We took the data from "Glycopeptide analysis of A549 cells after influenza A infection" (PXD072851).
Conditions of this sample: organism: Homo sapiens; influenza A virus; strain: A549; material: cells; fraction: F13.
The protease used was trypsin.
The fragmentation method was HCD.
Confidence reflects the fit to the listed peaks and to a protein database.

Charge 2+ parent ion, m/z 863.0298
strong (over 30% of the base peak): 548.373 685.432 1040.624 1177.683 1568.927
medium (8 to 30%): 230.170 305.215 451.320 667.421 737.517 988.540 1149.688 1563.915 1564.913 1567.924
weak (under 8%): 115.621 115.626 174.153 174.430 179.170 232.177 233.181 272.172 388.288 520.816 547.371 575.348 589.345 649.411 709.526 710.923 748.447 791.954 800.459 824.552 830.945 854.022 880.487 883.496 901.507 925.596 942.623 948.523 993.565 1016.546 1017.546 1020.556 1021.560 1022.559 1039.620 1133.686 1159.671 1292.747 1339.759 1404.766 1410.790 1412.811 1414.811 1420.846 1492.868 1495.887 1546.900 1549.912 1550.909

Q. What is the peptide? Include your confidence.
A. [+304.2071]-K[+304.2071]STDHPK[+304.2071] (confidence 0.99)

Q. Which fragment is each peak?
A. y1 +K[+304.2071] (451.320), y2 +P (548.373), y3 +H (685.432), y4 +D (800.459), y5 +T (901.507), y6 +S (988.540), b1 +[+304.2071]-K[+304.2071] (737.517), b2 +S (824.552), b3 +T (925.596), b4 +D (1040.624), b4++ (520.816), b5 +H (1177.683), b5++ (589.345), y3-H2O (667.421), y5-H2O (883.496), b5-H2O (1159.671), a1 (709.526), a5 (1149.688), parent-H2O++ (854.022), intact tag (305.215)

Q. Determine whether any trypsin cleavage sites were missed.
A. missed=1; after K1.

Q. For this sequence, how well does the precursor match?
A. The theoretical value, m/z 863.0274, yields a relative error of +2.8 ppm.

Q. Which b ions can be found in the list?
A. b1, b2, b3, b4 and b5.

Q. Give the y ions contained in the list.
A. y1, y2, y3, y4, y5 and y6.